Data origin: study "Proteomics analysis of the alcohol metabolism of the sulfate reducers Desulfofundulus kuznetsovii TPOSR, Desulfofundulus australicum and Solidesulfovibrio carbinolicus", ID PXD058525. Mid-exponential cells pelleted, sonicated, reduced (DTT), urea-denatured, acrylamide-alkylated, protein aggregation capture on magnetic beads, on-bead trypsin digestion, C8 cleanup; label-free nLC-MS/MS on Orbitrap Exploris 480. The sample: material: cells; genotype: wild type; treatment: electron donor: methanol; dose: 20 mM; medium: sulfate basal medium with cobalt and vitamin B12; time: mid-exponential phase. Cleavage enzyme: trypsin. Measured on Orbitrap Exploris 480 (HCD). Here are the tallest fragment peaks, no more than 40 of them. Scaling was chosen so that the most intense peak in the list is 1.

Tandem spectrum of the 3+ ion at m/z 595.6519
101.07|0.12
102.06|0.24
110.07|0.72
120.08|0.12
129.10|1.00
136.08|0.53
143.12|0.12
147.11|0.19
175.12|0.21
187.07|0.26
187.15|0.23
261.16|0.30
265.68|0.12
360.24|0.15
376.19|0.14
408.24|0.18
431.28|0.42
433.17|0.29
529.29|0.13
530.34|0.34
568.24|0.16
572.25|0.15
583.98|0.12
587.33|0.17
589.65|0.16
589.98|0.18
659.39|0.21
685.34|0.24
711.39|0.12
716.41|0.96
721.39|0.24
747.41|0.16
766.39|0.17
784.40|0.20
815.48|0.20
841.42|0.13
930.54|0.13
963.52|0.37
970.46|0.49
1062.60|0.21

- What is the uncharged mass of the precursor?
  The m/z less the proton mass (1.00728), all multiplied by 3, is 1783.934 Da.

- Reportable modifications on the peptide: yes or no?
  None to report.

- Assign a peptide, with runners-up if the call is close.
  EAYHALVGEVGEVAGKR, 0.99

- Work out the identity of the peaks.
  102.06 -> a1, 110.07 -> Imm-H, 136.08 -> Imm-Y, 175.12 -> y1, 187.07 -> internal GE, 265.68 -> y5^2, 360.24 -> y3, 408.24 -> y8^2, 431.28 -> y4, 530.34 -> y5, 572.25 -> b5, 589.65 -> p-H2O^3, 589.98 -> p-NH3^3, 659.39 -> y6, 716.41 -> y7, 766.39 -> b7-H2O, 784.40 -> b7, 815.48 -> y8, 841.42 -> b8, 970.46 -> b9
Probably mixed in: KVELFVVDNK (2+), giving 147.11 -> y1, 261.16 -> y2, 376.19 -> y3, 721.39 -> y6, 930.54 -> b8, 963.52 -> y8